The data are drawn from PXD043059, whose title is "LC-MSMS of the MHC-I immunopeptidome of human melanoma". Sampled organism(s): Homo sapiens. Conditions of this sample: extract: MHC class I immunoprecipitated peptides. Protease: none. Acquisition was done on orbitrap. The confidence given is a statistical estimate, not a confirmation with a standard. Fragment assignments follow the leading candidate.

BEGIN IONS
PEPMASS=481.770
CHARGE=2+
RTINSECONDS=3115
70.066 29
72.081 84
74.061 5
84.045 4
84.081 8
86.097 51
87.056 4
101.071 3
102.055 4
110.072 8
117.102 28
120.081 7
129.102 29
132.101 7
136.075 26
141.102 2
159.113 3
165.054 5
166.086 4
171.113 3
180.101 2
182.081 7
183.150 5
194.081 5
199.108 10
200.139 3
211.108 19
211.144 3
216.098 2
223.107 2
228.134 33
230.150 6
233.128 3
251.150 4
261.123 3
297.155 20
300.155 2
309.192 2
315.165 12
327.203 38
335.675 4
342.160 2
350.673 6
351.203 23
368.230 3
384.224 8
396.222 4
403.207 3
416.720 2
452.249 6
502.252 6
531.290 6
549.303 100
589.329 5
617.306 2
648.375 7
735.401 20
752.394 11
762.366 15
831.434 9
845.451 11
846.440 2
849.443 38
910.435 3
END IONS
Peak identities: 70.07 P immonium | 72.08 V immonium | 74.06 T immonium | 84.05 Q-NH3 immonium | 84.08 K-NH3 immonium | 101.07 Q immonium | 120.08 F immonium | 166.09 y1 | 171.11 internal PT-CO | 199.11 internal PT | 200.14 a2 | 211.11 b2-NH3 | 216.10 internal QS | 223.11 y2 | 228.13 b2 | 230.15 internal TK | 297.16 b3-H2O | 309.19 internal PTK-H2O | 315.17 b3 | 327.20 internal PTK | 351.20 y3 | 384.22 internal PTKG | 396.22 b4-H2O | 452.25 y4 | 531.29 y5-H2O | 549.30 y5 | 648.38 y6 | 735.40 y7 | 845.45 y8-H2O | 846.44 y8-NH3
ID: VQSVPTKGF
Est. probability: 99%
PTMs: none; Chemical formula: C44H71N11O13; Matched intensity: 61%; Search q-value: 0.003; Source protein: ADP-ribosylation factor-like protein 4D (ARL4D, P49703); Species: Homo sapiens; Neutral mass: 961.525 Da; Residues whose order the peaks leave open: V1-Q2